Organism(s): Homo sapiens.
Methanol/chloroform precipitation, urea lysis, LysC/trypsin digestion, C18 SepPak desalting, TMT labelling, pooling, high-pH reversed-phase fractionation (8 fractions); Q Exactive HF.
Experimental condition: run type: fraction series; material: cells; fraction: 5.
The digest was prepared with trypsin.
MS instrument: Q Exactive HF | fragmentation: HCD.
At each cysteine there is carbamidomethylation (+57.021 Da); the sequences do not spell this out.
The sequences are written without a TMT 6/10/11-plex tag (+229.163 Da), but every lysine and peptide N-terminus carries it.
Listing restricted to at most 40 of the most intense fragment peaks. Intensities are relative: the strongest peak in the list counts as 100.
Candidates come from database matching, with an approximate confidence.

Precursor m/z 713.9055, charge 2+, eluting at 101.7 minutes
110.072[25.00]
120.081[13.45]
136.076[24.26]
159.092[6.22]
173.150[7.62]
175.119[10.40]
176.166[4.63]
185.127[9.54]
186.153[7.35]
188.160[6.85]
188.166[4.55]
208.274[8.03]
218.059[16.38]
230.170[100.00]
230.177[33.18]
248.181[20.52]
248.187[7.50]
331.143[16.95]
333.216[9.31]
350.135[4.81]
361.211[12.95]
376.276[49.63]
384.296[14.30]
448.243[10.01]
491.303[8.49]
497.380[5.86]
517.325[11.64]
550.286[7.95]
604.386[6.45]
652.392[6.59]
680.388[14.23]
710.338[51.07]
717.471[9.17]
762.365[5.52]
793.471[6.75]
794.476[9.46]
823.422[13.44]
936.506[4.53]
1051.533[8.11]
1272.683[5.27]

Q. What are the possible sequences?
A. MSFDIIDK
Certainty: near certain, 99%

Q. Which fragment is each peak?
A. intact tag 230.170, b4 710.338, y1 376.276, imm. F 120.081, b5 823.422, b1 361.211, b2 448.243, a1 333.216, y4 717.471, y2 491.303, b7 1051.533, y3 604.386, internal-SFD 350.135, b6 936.506

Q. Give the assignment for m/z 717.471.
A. Peak m/z 717.471 -> y4: the last 4 residues (IIDK), charge 1+.

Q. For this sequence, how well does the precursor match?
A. The m/z should be 713.9044 in theory, so the error is +1.5 ppm.

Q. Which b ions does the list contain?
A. b1, b2, b4, b5, b6 and b7.